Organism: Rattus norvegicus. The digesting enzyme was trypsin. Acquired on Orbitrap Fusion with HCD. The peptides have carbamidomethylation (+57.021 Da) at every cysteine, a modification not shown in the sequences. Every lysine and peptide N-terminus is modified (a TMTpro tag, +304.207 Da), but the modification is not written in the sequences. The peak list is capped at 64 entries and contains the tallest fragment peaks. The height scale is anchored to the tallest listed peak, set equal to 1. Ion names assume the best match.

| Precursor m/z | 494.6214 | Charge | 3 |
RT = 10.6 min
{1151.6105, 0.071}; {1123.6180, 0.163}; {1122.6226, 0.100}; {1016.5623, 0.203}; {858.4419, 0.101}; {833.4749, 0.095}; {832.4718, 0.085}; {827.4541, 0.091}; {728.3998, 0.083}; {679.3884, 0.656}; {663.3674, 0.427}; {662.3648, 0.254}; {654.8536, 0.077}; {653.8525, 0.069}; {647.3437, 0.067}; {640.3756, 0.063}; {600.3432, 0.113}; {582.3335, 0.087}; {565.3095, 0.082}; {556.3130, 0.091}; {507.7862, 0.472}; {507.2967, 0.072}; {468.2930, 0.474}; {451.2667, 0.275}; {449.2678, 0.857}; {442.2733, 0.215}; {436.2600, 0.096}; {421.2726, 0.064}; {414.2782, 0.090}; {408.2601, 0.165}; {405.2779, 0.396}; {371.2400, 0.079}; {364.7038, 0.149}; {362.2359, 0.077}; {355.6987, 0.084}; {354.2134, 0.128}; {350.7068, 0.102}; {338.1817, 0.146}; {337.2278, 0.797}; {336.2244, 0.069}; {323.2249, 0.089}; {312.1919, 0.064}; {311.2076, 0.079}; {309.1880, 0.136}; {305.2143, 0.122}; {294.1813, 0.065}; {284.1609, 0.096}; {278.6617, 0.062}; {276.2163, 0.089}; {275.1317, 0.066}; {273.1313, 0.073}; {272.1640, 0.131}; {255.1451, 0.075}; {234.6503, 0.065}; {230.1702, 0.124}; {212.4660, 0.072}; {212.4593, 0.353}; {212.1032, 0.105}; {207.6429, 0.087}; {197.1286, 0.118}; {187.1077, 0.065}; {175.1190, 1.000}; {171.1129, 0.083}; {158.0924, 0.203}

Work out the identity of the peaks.
175.12 → y1
371.24 → y3
468.29 → y4
234.65 → y4^2
582.33 → y5
679.39 → y6
362.24 → b1
449.27 → b2
507.79 → b7^2
556.31 → b8^2
158.09 → y1-NH3
354.21 → y3-NH3
451.27 → y4-NH3
565.31 → y5-NH3
662.36 → y6-NH3
1016.56 → y9-NH3
421.27 → a2
197.13 → int(PV)
212.10 → int(PN)
294.18 → int(PPV)
305.21 → tag ion

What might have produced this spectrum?
GSPTRPNPPVR
Chance of being right: 99%

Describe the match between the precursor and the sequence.
With a calculated m/z of 494.6218, the error comes to -0.8 ppm.

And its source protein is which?
Dihydropyrimidinase-related protein 3 (Dpysl3, Q62952), residues 521 to 531.

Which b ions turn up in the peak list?
b1, b2, b7 and b8.

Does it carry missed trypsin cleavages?
It has none.